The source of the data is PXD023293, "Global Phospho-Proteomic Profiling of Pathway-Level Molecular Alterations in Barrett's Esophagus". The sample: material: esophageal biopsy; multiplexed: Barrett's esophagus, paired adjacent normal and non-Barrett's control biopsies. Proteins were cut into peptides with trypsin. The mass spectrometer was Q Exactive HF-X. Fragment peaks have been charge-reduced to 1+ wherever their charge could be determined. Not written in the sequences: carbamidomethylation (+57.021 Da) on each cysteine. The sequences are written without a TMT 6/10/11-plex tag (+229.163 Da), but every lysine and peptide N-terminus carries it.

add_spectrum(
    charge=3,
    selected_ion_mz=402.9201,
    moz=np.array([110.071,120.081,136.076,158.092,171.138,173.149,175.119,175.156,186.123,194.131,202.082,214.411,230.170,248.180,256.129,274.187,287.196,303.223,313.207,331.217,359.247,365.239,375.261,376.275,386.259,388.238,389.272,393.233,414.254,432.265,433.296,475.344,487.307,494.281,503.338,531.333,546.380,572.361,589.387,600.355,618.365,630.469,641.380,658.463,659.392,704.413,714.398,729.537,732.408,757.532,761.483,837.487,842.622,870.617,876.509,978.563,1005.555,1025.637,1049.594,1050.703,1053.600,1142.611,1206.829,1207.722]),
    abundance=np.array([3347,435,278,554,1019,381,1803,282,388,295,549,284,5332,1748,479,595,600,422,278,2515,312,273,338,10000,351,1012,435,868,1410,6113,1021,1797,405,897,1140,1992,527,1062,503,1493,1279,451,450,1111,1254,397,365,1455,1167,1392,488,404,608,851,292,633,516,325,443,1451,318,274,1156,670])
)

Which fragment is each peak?
202.082: int. SN, 230.170: whole tag, 303.223: a1, 331.217: b1, 359.247: y1-NH3, 376.275: y1, 414.254: b2-H2O, 432.265: b2, 475.344: y2, 503.338: a3, 531.333: b3, 572.361: y3-NH3, 589.387: y3, 600.355: b4-H2O, 618.365: b4, 659.392: y4-NH3, 704.413: a5, 714.398: b5-H2O, 732.408: b5

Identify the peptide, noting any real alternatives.
TTVSNVK
Reliability: near certain
Other possibilities: nothing close

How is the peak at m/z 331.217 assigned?
The annotation at m/z 331.217 is b1, which stands for the first residue (T), charge 1+.